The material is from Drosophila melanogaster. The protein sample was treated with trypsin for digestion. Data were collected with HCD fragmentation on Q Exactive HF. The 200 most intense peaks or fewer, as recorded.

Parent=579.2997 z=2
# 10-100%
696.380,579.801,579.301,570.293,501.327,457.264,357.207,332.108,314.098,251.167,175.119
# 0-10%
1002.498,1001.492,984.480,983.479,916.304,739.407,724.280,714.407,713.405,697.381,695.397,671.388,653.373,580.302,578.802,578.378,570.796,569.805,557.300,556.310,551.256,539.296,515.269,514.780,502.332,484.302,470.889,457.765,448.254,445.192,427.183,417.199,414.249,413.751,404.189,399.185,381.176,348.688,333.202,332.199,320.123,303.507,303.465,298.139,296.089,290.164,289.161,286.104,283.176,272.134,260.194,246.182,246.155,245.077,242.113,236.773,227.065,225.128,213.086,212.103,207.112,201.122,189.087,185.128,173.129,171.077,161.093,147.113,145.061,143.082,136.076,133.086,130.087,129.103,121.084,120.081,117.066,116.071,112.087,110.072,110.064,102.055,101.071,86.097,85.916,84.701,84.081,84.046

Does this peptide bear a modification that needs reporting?
No modifications to list.

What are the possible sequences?
#1 EDSLPDGLRR (99%)

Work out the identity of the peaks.
mz,ion
175.119,y1
501.327,y4
713.405,y6
357.207,y6^2
413.751,y7^2
457.264,y8^2
514.780,y9^2
245.077,b2
332.108,b3
445.192,b4
983.479,b9
484.302,y4-NH3
695.397,y6-H2O
696.380,y6-NH3
227.065,b2-H2O
314.098,b3-H2O
427.183,b4-H2O
102.055,a1
417.199,a4
570.293,prec-H2O^2
579.301,prec^2
173.129,internal-SL-CO
201.122,internal-SL
213.086,internal-PD
539.296,internal-PDGLR
84.046,immonium E-H2O
86.097,immonium L/I
112.087,immonium R-NH3
414.249,y7^2 iso1
457.765,y8^2 iso1
502.332,y4 iso1
570.796,prec-H2O^2 iso1
579.801,prec^2 iso1
580.302,prec^2 iso2
697.381,y6-NH3 iso1
714.407,y6 iso1
984.480,b9 iso1

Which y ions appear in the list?
y1, y4, y6, y7, y8 and y9.

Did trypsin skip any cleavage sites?
1 left uncut: after R9.